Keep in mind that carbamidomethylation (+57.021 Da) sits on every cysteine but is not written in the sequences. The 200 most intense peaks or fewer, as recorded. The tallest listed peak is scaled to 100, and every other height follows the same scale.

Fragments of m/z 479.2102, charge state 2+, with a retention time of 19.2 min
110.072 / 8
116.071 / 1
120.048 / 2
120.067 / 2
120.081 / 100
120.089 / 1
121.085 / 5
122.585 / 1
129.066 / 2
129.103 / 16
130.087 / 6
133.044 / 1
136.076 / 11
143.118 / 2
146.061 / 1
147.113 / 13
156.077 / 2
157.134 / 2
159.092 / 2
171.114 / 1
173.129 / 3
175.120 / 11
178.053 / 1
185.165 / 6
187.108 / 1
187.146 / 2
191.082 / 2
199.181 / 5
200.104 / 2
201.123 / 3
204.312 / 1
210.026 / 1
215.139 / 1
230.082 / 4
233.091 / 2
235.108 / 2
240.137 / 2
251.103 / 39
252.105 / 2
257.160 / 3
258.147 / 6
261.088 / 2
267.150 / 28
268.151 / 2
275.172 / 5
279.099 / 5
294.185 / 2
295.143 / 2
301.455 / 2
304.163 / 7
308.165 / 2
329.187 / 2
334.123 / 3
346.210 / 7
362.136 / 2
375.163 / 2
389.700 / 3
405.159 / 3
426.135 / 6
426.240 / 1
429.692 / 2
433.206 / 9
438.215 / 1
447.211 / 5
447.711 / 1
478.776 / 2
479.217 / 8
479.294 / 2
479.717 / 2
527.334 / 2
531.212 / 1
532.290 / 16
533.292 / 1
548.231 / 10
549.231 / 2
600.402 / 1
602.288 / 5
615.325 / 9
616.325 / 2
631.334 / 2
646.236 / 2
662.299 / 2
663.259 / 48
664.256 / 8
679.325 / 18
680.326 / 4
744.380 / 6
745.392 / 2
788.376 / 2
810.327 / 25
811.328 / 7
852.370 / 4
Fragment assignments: y1 = 147.113 | y2 = 275.172 | y3 = 346.210 | y4 = 532.290 | y5 = 679.325 | b2 = 279.099 | b3 = 426.135 | y1-H2O = 129.103 | y1-NH3 = 130.087 | y2-H2O = 257.160 | y2-NH3 = 258.147 | y3-NH3 = 329.187 | y5-CH4SO = 615.325 | y5-NH3 = 662.299 | b2-H2O = 261.088 | b3-CH4SO = 362.136 | a2 = 251.103 | precursor-CH4SO++ = 447.211 | int M[Oxidation]WA = 405.159 | immonium Y = 136.076 | immonium W = 159.092 | a2 isotope = 252.105 | precursor-CH4SO++ isotope = 447.711 | y4 isotope = 533.292 | y5-CH4SO isotope = 616.325 | y5 isotope = 680.326
Candidate: DYM[Oxidation]WAQK, probability 99%
Modified residues: oxidation on M3
Elemental formula: C43H60N10O13S
Mass error: -0.4 ppm
Explained intensity: 33%
Cleavages seen: 5 of 6
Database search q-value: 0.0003
Protein's organism: Danio rerio
Measured neutral mass: 956.406 Da
Order taken from the database: D1-Y2

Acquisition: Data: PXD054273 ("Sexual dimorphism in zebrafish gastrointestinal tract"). This one is from Danio rerio. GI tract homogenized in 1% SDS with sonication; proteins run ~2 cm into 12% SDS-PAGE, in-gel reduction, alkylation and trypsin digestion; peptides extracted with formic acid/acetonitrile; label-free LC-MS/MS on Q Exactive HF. Experimental condition: material: gastrointestinal tract. Digested with trypsin. Fragmentation: HCD; instrument: Q Exactive HF.